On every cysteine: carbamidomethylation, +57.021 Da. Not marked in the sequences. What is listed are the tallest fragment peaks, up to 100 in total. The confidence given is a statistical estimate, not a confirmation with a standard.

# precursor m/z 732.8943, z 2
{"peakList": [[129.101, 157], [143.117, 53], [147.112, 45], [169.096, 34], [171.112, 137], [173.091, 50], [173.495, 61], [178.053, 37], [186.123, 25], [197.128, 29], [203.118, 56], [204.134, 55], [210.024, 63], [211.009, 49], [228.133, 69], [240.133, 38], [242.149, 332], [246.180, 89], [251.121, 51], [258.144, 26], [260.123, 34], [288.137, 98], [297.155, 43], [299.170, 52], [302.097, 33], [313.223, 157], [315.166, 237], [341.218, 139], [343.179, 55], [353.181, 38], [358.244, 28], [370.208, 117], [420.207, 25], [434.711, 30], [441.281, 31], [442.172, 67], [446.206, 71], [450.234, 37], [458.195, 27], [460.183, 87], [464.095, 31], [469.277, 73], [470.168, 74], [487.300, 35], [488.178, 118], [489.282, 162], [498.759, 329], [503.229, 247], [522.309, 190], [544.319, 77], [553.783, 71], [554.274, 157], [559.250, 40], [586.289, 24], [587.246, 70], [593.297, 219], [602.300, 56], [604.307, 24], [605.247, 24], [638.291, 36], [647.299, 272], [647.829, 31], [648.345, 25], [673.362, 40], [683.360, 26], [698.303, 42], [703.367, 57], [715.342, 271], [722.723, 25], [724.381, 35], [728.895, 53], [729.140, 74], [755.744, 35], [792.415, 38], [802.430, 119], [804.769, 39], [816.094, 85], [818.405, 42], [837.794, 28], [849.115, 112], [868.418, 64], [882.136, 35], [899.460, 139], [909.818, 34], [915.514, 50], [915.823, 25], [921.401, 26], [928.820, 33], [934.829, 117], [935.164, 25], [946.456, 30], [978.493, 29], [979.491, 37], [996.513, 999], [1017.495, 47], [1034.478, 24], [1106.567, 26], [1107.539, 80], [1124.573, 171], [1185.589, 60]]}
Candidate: VAAVQPPEEGPSRK
Estimated confidence: 99%
Molecular formula: C63H105N19O21; Theoretical neutral mass: 1463.7732 Da; Intensity explained: 43%; Backbone bonds with an ion: 10 of 13; Measured neutral mass: 1463.774 Da
Fragment matches: 129.101 -> y1-H2O; 143.117 -> a2; 147.112 -> y1; 171.112 -> b2; 242.149 -> b3; 299.170 -> internal AVQ; 313.223 -> a4; 341.218 -> b4; 370.208 -> internal AAVQ; 441.281 -> a5; 450.234 -> y8 2+; 469.277 -> b5; 487.300 -> y4; 498.759 -> y9 2+; 544.319 -> y5; 553.783 -> y10-H2O 2+; 554.274 -> y10-NH3 2+; 673.362 -> y6; 683.360 -> y13 2+; 724.381 -> precursor-NH3 2+; 792.415 -> b8; 899.460 -> y8; 978.493 -> b10; 979.491 -> y9-NH3; 996.513 -> y9; 1106.567 -> y10-H2O; 1107.539 -> y10-NH3; 1124.573 -> y10

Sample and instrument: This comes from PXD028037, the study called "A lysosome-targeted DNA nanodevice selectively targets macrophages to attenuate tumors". The biological source of the sample is Mus musculus. Cells lysed in 4% sodium deoxycholate, reduced with DTT, alkylated with iodoacetamide, trypsin digested overnight, SDC removed by TFA precipitation, desalted on Oasis HLB µElution plate; LC-MS/MS on Orbitrap Fusion Lumos. Enzyme: trypsin. Setup: Orbitrap Fusion Lumos, HCD.